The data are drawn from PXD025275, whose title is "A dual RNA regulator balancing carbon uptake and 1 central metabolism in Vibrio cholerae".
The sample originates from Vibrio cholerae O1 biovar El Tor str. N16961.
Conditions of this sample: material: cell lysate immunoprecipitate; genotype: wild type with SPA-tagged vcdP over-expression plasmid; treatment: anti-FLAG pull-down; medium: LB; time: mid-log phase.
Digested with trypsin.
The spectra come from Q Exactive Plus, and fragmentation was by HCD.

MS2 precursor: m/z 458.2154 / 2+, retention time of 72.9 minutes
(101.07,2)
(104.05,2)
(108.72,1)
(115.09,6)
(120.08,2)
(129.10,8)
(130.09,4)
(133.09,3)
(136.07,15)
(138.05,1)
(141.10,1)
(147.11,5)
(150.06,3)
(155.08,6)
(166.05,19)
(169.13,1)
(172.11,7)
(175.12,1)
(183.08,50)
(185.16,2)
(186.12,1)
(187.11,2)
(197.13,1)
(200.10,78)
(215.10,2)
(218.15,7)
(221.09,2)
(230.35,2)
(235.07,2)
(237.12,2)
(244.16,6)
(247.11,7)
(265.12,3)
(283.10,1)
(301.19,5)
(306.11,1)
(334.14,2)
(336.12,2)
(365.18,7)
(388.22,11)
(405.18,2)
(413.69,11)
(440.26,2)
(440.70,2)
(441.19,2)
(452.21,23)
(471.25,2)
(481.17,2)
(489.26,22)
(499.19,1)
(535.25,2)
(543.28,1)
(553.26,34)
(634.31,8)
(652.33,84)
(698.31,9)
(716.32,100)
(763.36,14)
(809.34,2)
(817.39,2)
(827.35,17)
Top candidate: AQYTSM(+15.99)AK
Probability: 0.99
Error: -0.6 ppm
Explained intensity: 83%
Cleavages seen: 6 of 7
Protein: Membrane protein insertase YidC (yidC, Q9KVY4)
Organism: Vibrio cholerae
Precursor neutral mass: 914.416 Da
Residues the ladder does not order: A1-Q2
Ion assignments: 716.32: y6+; 652.33: y6-CH4SO+; 200.10: b2+; 183.08: b2-NH3+; 553.26: y5+; 452.21: y4+; 489.26: y5-CH4SO+; 827.35: y7-NH3+; 136.07: immonium Y; 388.22: y4-CH4SO+; 413.69: y7-H2O++; 698.31: y6-H2O+; 129.10: y1-H2O+; 218.15: y2+; 172.11: a2+; 365.18: y3+; 247.11: internal YT-H2O; 301.19: y3-CH4SO+; 147.11: y1+; 130.09: y1-NH3+; 265.12: internal YT; 101.07: immonium Q; 535.25: y5-H2O+; 104.05: immonium M; 237.12: internal YT-CO; 336.12: internal TSM(+15.99); 235.07: internal SM(+15.99); 499.19: internal YTSM(+15.99); 306.11: internal SM(+15.99)A